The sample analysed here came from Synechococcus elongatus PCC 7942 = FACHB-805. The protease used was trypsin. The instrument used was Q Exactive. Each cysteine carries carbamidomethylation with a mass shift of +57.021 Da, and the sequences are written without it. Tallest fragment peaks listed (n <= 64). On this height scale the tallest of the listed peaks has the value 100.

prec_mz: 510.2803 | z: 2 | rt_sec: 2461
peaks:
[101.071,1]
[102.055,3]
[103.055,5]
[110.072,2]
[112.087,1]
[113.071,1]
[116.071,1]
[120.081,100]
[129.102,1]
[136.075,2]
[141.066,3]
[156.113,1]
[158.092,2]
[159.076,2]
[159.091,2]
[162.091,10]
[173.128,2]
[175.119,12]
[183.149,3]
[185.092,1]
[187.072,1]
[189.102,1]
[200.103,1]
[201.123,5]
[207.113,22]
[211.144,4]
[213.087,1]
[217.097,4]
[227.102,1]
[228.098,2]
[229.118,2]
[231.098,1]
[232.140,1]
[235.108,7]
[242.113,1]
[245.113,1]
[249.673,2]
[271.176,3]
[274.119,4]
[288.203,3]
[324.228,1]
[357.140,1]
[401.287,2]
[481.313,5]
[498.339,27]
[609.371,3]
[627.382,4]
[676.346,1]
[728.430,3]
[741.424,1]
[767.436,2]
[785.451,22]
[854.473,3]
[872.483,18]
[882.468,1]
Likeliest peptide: FSGTEPLLR, 0.99
Modified residues: none
Elemental formula: C46H74N12O14
Calculated mass: 1018.5447 Da
Intensity explained: 84%
Cleavages seen: 8 of 8
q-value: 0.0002
From protein: Phosphoglucomutase (Synpcc7942_1268, Q31NS1)
Location: 451-459
Species: Synechococcus elongatus
Order not shown by the fragments: none
Ions assigned:
* 175.119 = y1
* 288.203 = y2
* 401.287 = y3
* 498.339 = y4
* 249.673 = y4^2
* 627.382 = y5
* 728.430 = y6
* 785.451 = y7
* 872.483 = y8
* 235.108 = b2
* 158.092 = y1-NH3
* 271.176 = y2-NH3
* 481.313 = y4-NH3
* 609.371 = y5-H2O
* 767.436 = y7-H2O
* 854.473 = y8-H2O
* 217.097 = b2-H2O
* 274.119 = b3-H2O
* 207.113 = a2
* 141.066 = internal-GT-H2O
* 159.076 = internal-GT
* 183.149 = internal-PL-CO
* 211.144 = internal-PL
* 213.087 = internal-TE-H2O
* 227.102 = internal-EP
* 231.098 = internal-TE
* 324.228 = internal-PLL
* 102.055 = E immonium
* 112.087 = R-NH3 immonium
* 120.081 = F immonium